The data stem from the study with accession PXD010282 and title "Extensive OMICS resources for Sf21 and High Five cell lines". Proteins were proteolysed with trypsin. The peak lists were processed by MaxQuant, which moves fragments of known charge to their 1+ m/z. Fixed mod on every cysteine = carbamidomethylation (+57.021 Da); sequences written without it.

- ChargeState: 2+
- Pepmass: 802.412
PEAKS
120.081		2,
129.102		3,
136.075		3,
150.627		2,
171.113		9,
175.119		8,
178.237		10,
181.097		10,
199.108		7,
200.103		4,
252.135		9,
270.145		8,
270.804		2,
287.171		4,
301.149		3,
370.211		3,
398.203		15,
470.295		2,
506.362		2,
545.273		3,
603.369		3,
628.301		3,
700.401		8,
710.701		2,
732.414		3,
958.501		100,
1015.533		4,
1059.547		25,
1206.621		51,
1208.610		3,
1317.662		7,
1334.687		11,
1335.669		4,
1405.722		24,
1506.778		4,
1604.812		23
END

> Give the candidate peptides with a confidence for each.
PTAQFTPEELAMLR (99%)

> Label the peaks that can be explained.
175.119 = y1 | 603.369 = y5 | 732.414 = y6 | 958.501 = y8 | 1059.547 = y9 | 1206.621 = y10 | 1334.687 = y11 | 1405.722 = y12 | 1506.778 = y13 | 199.108 = b2 | 270.145 = b3 | 398.203 = b4 | 545.273 = b5 | 1317.662 = y11-17 | 181.097 = b2-18 | 252.135 = b3-18 | 628.301 = b6-18 | 171.113 = a2 | 370.211 = a4 | 200.103 = int. AQ | 301.149 = int. TAQ | 120.081 = immonium F

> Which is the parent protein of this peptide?
AP-3 complex subunit delta (LOC118262363, A0A9R0CUB8, Spodoptera frugiperda), residues 703 to 716 (shared; other genes: 2).